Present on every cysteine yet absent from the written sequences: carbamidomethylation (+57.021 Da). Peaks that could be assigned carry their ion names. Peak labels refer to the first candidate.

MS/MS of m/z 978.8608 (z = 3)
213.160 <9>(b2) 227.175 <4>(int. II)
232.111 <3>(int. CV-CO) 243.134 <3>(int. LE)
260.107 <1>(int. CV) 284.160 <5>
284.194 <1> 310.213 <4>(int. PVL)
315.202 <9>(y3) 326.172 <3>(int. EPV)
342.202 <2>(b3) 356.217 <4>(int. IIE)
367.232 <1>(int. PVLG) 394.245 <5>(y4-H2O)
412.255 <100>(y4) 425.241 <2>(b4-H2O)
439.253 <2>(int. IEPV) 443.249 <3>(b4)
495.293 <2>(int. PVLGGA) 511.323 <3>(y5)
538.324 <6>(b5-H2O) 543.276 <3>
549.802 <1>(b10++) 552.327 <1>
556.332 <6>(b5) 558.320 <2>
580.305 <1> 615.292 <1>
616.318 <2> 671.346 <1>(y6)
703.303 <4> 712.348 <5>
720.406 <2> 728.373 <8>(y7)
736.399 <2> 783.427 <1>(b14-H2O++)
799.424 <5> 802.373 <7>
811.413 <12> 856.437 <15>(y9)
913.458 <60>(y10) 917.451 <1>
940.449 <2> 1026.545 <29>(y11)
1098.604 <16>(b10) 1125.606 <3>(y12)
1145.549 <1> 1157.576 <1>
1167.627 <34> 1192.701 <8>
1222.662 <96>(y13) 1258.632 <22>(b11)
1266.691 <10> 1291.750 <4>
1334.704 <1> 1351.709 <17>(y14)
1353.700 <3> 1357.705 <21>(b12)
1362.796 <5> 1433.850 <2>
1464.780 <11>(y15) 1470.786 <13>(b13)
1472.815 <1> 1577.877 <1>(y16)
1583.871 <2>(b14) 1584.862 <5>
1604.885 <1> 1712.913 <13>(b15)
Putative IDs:
#1 VLETIKDDLACVIIEPVLGGAGCVPPAK [99%]
Mods: only the fixed ones; Mass error: -0.0 ppm; Bond coverage: 19 of 27; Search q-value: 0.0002; Source protein: Glutamate-1-semialdehyde 2,1-aminomutase (hemL1, A0A060HG29); Protein positions: 199-226; Organism: Nitrososphaera viennensis

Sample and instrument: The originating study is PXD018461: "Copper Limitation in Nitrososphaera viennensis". Sample: Nitrososphaera viennensis EN76. Experimental condition: strain: EN76; material: cells; treatment: copper limitation (TETA chelator); time: 13 days; extract: TRIzol protein extract. Digested with trypsin. MS instrument: Q Exactive Plus. Note that fragments of known charge are reported as if singly charged.